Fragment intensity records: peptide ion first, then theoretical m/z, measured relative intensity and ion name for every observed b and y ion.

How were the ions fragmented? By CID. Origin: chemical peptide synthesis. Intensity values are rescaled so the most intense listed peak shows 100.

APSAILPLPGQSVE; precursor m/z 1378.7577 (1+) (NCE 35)
440.250 2 b5
519.241 1 y5
553.334 7 b6
616.294 86 y6
650.387 7 b7
729.378 3 y7
763.471 43 b8
826.430 100 y8
860.524 2 b9
917.545 3 b10
939.515 53 y9
1045.604 24 b11
1052.599 4 y10
1123.636 4 y11
1132.636 10 b12
1210.668 7 y12
1231.704 35 b13
1307.721 2 y13

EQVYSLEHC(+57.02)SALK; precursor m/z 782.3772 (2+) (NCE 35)
258.108 10 b2
331.234 5 y3
357.177 10 b3
418.266 10 y4
522.761 10 y9(2+)
578.297 33 y5
604.292 24 y10(2+)
653.827 62 y11(2+)
709.324 14 b12(2+)
715.356 62 y6
717.856 19 y12(2+)
844.398 57 y7
957.482 43 y8
986.458 19 b8
1044.514 100 y9
1146.488 10 b9
1207.578 86 y10
1233.521 5 b10
1304.558 14 b11
1306.646 33 y11
1417.642 29 b12

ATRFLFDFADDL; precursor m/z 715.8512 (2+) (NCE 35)
247.129 8 y2
329.193 6 b3
362.156 5 y3
368.711 3 b6(2+)
426.224 2 b7(2+)
433.193 11 y4
476.262 10 b4
499.758 4 b8(2+)
535.277 14 b9(2+)
580.261 26 y5
589.346 33 b5
592.790 25 b10(2+)
629.809 5 y10(2+)
650.304 100 b11(2+)
680.333 6 y11(2+)
695.288 24 y6
736.414 33 b6
842.357 21 y7
851.441 24 b7
955.441 5 y8
998.509 41 b8
1069.547 37 b9
1102.509 4 y9
1184.573 25 b10
1299.600 4 b11